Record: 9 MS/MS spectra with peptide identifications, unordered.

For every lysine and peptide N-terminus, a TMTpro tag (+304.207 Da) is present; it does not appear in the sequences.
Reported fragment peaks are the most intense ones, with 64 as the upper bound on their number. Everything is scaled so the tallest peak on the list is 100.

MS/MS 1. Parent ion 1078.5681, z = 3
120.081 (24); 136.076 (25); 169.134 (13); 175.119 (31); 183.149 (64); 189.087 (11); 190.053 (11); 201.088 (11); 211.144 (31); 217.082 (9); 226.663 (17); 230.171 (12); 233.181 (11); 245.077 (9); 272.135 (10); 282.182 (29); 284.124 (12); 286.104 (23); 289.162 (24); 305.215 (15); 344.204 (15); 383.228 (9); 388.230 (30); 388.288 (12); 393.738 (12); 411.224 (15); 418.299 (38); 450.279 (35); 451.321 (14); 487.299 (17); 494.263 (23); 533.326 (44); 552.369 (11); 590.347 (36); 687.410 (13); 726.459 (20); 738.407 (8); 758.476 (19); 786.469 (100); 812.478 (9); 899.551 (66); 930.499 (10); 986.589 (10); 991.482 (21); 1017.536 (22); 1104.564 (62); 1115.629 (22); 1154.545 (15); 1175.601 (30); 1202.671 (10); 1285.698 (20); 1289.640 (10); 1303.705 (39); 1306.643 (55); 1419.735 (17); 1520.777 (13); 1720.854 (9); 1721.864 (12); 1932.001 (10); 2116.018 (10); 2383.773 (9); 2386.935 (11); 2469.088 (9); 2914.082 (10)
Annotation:
y1 +R: 175.119
y2 +N: 289.162
y3 +V: 388.230
y4 +V: 487.299
y8: 930.499
y9 +S: 1017.536
y10 +S: 1104.564
y11 +A: 1175.601
y12 +M: 1306.643
y13 +I: 1419.735
y14 +T: 1520.777
y16 +AE: 1720.854
b1 +I: 418.299
b2 +D: 533.326
b3 +G: 590.347
b5 +PV: 786.469
b6 +I: 899.551
b7 +S: 986.589
b8 +E: 1115.629
b10 +ST: 1303.705
y2-NH3: 272.135
b10-H2O: 1285.698
a5: 758.476
internal PI-CO: 183.149
internal ST: 189.087
internal AE: 201.088
internal PI: 211.144
internal SE: 217.082
internal PIA: 282.182
internal TPIA: 383.228
internal PIAE: 411.224
tag ion: 305.215
y16 iso1: 1721.864
Suggested sequence: IDGPVISESTPIAETIMASSNESLVVNR, probability 99%

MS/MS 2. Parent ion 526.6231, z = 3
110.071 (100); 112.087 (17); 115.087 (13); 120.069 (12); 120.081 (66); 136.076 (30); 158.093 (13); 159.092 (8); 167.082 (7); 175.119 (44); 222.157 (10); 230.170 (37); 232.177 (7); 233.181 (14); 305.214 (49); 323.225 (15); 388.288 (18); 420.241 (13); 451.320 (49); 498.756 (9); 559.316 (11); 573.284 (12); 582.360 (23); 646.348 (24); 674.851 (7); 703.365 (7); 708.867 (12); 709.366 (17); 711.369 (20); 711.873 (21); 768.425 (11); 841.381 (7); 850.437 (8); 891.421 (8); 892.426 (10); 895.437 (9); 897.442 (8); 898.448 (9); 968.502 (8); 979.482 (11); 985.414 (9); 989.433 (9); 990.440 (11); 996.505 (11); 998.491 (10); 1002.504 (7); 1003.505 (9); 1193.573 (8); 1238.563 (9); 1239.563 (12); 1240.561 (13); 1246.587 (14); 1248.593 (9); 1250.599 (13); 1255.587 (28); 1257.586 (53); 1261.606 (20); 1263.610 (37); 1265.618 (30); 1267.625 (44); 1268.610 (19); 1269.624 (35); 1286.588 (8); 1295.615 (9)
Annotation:
y1 +K: 451.320
y2 +M: 582.360
y4 +GE: 768.425
b1 +D: 420.241
b6: 996.505
b6²⁺: 498.756
b2-NH3: 559.316
b3-NH3: 646.348
b5-NH3: 850.437
b6-NH3: 979.482
immonium R-NH3: 112.087
immonium F: 120.081
tag ion: 305.214
Suggested sequence: DRSFGEMK, probability 99%

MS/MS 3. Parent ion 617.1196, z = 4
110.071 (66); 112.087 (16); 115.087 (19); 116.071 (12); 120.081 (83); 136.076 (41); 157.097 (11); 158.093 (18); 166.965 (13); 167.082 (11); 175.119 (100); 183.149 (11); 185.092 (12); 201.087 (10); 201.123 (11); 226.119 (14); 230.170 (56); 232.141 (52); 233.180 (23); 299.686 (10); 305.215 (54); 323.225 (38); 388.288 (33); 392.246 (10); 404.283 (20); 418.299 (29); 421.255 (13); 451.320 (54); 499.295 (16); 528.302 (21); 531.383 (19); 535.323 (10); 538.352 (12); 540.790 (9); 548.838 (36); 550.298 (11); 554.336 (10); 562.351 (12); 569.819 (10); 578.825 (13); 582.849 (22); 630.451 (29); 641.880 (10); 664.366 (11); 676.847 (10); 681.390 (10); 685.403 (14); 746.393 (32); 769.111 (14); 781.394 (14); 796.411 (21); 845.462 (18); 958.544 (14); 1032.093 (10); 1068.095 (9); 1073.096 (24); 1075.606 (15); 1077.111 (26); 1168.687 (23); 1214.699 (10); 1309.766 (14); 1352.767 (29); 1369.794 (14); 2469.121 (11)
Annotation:
y1 +R: 175.119
y3 +FV: 421.255
y4 +E: 550.298
y12: 1369.794
y12²⁺: 685.403
b1 +V: 404.283
b2 +M: 535.323
b3 +E: 664.366
b4²⁺ +K: 548.838
y1-NH3: 158.093
y6-NH3: 746.393
y7-NH3: 845.462
y8-NH3: 958.544
y10-NH3: 1168.687
y12-NH3: 1352.767
immonium R-NH3: 112.087
immonium F: 120.081
tag ion: 305.215
Suggested sequence: VMEKPSPLLVGREFVR, probability 90%

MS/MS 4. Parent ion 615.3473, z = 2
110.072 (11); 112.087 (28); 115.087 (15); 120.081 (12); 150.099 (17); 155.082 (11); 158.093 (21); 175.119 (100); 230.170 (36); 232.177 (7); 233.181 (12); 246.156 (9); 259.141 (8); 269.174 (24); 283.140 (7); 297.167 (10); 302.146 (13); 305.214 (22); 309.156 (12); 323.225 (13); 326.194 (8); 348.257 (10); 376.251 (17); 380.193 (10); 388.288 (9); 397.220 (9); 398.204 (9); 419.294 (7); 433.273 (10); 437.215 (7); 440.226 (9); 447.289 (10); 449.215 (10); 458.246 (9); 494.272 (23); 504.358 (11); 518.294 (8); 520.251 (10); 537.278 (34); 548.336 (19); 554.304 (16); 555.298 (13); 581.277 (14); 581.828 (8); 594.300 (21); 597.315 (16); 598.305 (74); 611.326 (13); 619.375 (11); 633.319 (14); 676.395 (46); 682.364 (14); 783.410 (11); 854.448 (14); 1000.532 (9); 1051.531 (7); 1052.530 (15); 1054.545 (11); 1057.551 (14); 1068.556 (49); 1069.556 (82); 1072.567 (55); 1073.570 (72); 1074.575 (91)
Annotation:
y1 +R: 175.119
y2 +A: 246.156
y5 +PPN: 554.304
y6 +G: 611.326
y7 +A: 682.364
y8 +T: 783.410
y9 +A: 854.448
b1 +A: 376.251
b2 +A: 447.289
b3 +T: 548.336
b4 +A: 619.375
b5 +G: 676.395
y1-NH3: 158.093
y4-NH3: 440.226
y5-NH3: 537.278
y6-NH3: 594.300
a1: 348.257
a2: 419.294
internal PNA: 283.140
internal PPN: 309.156
internal PPNA: 380.193
immonium R-NH3: 112.087
tag ion: 305.214
Suggested sequence: AATAGPPNAR, probability 99%

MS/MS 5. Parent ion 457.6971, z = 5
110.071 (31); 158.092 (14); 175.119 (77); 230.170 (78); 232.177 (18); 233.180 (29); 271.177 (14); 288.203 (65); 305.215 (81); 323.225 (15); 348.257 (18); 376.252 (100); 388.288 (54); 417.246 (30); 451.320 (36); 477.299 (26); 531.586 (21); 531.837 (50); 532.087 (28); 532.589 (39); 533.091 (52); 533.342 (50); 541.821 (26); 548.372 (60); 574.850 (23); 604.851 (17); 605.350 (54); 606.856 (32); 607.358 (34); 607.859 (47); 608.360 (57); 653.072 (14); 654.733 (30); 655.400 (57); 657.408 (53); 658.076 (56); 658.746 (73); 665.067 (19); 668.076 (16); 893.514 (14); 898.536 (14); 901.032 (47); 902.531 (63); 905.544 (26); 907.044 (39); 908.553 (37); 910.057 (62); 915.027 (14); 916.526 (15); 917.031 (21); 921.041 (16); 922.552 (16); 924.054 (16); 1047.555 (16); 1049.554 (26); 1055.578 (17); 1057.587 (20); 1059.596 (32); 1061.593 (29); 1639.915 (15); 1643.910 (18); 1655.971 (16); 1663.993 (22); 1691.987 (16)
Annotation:
y1 +K: 451.320
y2 +P: 548.372
b1 +A: 376.252
b5²⁺: 574.850
a1: 348.257
tag ion: 305.215
Suggested sequence: APQKDRKPK, probability 90%

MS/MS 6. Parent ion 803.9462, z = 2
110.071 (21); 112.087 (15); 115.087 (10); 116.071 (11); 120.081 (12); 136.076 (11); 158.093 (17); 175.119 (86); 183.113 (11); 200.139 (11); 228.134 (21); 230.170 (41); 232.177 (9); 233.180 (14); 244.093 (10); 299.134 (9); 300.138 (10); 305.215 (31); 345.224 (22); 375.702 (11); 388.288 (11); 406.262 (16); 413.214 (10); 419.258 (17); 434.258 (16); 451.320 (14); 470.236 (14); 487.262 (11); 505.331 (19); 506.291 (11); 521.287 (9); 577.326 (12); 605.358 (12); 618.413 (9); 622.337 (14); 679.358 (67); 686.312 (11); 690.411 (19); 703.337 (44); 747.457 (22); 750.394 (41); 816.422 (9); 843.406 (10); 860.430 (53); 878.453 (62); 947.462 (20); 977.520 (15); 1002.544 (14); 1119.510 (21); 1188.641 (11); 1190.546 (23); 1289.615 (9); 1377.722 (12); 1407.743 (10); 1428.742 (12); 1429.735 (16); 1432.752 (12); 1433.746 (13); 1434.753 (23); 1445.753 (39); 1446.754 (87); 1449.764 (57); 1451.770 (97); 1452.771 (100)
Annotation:
y1 +R: 175.119
y5: 487.262
y12: 1188.641
b1 +N: 419.258
b3 +TG: 577.326
b4 +I: 690.411
y1-NH3: 158.093
y4-NH3: 413.214
y5-NH3: 470.236
immonium R-NH3: 112.087
tag ion: 305.215
Suggested sequence: NTGIICTIGPASR, probability 90%; alternatively TVIEPMASEGLR, probability 5%

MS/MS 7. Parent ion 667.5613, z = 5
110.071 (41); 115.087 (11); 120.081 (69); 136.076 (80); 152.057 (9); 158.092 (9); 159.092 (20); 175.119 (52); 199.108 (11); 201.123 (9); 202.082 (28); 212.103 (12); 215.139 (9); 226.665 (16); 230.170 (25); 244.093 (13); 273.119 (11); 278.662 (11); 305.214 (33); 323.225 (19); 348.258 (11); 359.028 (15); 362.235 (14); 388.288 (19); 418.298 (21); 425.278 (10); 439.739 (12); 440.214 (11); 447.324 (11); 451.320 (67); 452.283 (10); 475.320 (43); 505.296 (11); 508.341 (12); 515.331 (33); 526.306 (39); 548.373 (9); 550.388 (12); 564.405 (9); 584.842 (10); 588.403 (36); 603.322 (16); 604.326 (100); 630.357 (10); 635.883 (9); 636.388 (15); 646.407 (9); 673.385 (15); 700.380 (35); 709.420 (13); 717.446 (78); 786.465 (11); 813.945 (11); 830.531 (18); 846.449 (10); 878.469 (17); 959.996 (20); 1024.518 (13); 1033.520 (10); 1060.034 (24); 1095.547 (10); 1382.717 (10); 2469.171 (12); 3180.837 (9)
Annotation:
y1 +R: 175.119
y4 +NLL: 515.331
y5 +D: 630.357
y8 +HHE: 1033.520
y11²⁺ +PIR: 700.380
y13²⁺ +NI: 813.945
y14²⁺ +E: 878.469
y15²⁺ +Y: 959.996
y16²⁺ +E: 1024.518
y17²⁺ +A: 1060.034
y18²⁺ +A: 1095.547
b1 +G: 362.235
b2 +L: 475.320
b3 +I: 588.403
b4 +E: 717.446
b5 +I: 830.531
y1-NH3: 158.092
y11-NH3: 1382.717
a2: 447.324
internal IS: 201.123
internal SN: 202.082
internal EN: 244.093
internal SNA: 273.119
immonium H: 110.071
immonium Y: 136.076
tag ion: 305.214
Suggested sequence: GLIEIISNAAEYENIPIRHHEDNLLR, probability 99%

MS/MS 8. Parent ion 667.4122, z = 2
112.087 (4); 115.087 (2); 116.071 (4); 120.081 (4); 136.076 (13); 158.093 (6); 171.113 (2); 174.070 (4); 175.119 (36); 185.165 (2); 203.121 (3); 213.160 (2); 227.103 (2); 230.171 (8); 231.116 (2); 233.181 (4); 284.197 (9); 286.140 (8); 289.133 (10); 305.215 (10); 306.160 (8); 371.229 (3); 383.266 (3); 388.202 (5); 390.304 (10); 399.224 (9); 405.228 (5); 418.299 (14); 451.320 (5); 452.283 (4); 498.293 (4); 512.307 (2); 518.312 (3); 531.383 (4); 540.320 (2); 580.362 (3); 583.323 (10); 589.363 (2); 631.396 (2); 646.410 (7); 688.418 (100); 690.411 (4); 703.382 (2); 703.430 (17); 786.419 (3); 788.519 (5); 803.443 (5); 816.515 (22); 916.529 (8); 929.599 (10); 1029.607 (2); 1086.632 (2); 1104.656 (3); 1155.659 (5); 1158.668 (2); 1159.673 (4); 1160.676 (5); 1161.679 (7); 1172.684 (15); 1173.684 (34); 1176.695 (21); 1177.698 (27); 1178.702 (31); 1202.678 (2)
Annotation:
y1 +R: 175.119
y2 +M: 306.160
y3 +V: 405.228
y4 +L: 518.312
y5 +L: 631.396
y6 +G: 688.418
y7 +D: 803.443
y8 +I: 916.529
b1 +I: 418.299
b2 +I: 531.383
b3 +D: 646.410
b4 +G: 703.430
b5 +L: 816.515
b6 +L: 929.599
y1-NH3: 158.093
y2-NH3: 289.133
y3-NH3: 388.202
y7-NH3: 786.419
a1: 390.304
a5: 788.519
internal GL: 171.113
internal LV-CO: 185.165
internal VM-CO: 203.121
internal LV: 213.160
internal VM: 231.116
internal GLL: 284.197
internal IDG: 286.140
internal GLLV: 383.266
internal IDGL: 399.224
immonium R-NH3: 112.087
tag ion: 305.215
Suggested sequence: IIDGLLVMR, probability 99%

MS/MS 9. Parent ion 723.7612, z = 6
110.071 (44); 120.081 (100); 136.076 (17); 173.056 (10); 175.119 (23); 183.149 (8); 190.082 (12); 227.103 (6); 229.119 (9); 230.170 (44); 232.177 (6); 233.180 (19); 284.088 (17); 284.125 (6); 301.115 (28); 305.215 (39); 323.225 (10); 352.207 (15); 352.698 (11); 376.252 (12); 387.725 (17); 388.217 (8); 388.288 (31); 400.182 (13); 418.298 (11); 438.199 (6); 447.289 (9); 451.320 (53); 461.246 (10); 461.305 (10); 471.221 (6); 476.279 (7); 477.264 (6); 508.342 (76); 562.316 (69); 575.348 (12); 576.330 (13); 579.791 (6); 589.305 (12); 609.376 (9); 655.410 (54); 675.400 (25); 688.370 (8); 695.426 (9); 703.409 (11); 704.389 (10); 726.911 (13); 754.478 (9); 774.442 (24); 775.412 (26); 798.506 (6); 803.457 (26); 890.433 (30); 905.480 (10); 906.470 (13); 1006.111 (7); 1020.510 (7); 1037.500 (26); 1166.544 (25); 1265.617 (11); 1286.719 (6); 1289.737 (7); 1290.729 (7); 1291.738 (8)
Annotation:
y1 +K: 451.320
y2 +G: 508.342
y3 +F: 655.410
y4 +V: 754.478
b1 +A: 376.252
b2 +A: 447.289
b3 +D: 562.316
b4 +L: 675.400
b5 +Q: 803.457
internal EP: 227.103
internal DL: 229.119
internal PGE: 284.125
internal PGPGE: 438.199
immonium H: 110.071
immonium F: 120.081
tag ion: 305.215
Suggested sequence: AADLQLEMTQKPHKKPGPGEPLVFGK, probability 90%

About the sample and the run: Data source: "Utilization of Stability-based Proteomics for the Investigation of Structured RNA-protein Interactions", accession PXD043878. The sample was obtained from Homo sapiens. Sample details: strain: LNCaP; material: nuclear lysate. Digested with trypsin. The instrument was Orbitrap Exploris 480, and the fragmentation method was HCD.